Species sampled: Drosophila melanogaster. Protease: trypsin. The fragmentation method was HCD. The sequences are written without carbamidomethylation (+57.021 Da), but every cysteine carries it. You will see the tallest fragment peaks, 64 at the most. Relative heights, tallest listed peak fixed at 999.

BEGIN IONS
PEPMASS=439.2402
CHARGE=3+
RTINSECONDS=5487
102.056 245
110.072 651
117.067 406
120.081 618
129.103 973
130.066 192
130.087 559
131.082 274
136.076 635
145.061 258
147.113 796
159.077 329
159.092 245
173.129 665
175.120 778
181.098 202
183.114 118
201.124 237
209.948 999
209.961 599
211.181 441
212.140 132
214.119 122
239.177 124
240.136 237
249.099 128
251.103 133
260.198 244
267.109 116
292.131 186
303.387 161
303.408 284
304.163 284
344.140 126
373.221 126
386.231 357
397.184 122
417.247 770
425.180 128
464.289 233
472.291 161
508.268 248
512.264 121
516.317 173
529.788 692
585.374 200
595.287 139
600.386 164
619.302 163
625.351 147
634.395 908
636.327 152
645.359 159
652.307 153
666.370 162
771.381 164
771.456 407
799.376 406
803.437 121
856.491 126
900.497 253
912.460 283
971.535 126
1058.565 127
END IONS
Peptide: GSISAEHGIGFLK
Reliability: 0.99
Modifications: none
Calculated mass: 1314.6932 Da
Share of listed intensity explained: 41%
Backbone bonds with an ion: 9 of 12
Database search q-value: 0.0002
Precursor neutral mass: 1314.699 Da
Annotation:
* 102.06 = Imm-E
* 110.07 = Imm-H
* 117.07 = a2
* 120.08 = Imm-F
* 129.10 = y1-H2O
* 130.09 = y1-NH3
* 145.06 = b2
* 147.11 = y1
* 240.14 = b3-H2O
* 260.20 = y2
* 386.23 = y7^2+
* 425.18 = internal SAEH
* 464.29 = y4
* 529.79 = y10^2+
* 634.40 = y6
* 771.46 = y7
* 900.50 = y8
* 971.54 = y9
* 1058.57 = y10